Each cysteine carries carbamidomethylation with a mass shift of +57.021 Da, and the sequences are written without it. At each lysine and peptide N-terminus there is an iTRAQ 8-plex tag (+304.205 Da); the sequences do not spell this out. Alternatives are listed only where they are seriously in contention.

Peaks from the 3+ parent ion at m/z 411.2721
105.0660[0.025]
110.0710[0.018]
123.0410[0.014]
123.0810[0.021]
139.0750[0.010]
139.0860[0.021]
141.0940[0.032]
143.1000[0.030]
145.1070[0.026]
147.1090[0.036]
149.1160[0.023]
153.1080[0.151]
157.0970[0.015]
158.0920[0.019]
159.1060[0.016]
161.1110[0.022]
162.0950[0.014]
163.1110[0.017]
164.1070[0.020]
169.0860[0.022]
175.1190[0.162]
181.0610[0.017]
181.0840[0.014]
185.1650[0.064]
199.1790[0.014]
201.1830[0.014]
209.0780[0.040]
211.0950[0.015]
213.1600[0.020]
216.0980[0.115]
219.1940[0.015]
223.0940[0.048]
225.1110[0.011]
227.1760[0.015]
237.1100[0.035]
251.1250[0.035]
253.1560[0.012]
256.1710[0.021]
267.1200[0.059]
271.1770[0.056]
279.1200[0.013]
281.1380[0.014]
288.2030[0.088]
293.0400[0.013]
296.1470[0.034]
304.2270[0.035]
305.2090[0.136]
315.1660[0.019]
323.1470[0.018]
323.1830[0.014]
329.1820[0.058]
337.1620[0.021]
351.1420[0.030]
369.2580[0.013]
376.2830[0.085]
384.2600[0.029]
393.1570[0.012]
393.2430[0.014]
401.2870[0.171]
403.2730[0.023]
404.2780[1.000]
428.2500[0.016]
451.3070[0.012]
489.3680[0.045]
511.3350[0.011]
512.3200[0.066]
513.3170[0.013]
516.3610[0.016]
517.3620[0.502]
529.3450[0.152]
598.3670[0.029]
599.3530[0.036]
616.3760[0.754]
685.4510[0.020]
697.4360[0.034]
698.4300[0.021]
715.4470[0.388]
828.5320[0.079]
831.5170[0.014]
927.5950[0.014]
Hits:
- VIVSQIIR - secure, 99%
PTMs: only the fixed ones
Formula: C49[13C]7H102N15[15N]O14
Monoisotopic mass: 1230.7967 Da
Mass error: -1.8 ppm
Bonds covered: 7 of 7
Measured neutral mass: 1230.794 Da
Order not fixed by the main ion series: none
Ion assignments: b1 at 404.2780, y5 at 616.3760, b2 at 517.3620, y6 at 715.4470, y3 at 401.2870, y1 at 175.1190, y4 at 529.3450, internal-SQ at 216.0980, y2 at 288.2030, a1 at 376.2830, y7 at 828.5320, y4-NH3 at 512.3200, internal-IV-CO at 185.1650, internal-SQI at 329.1820, y2-NH3 at 271.1770, a2 at 489.3680, y5-NH3 at 599.3530, y6-H2O at 697.4360, y3-NH3 at 384.2600, y5-H2O at 598.3670, internal-IV at 213.1600, b4-H2O at 685.4510, internal-VSQ at 315.1660, y1-NH3 at 158.0920, internal-IVSQ at 428.2500, internal-II at 227.1760, b5 at 831.5170, internal-II-CO at 199.1790, y4-H2O at 511.3350

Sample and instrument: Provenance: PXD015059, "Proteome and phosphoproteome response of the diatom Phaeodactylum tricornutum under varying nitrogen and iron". The sample was taken from Phaeodactylum tricornutum. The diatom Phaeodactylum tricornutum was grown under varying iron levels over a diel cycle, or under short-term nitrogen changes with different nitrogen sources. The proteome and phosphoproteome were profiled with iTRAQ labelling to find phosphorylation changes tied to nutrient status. Conditions of this sample: material: cells. Enzyme: trypsin. MS instrument: LTQ Orbitrap Velos.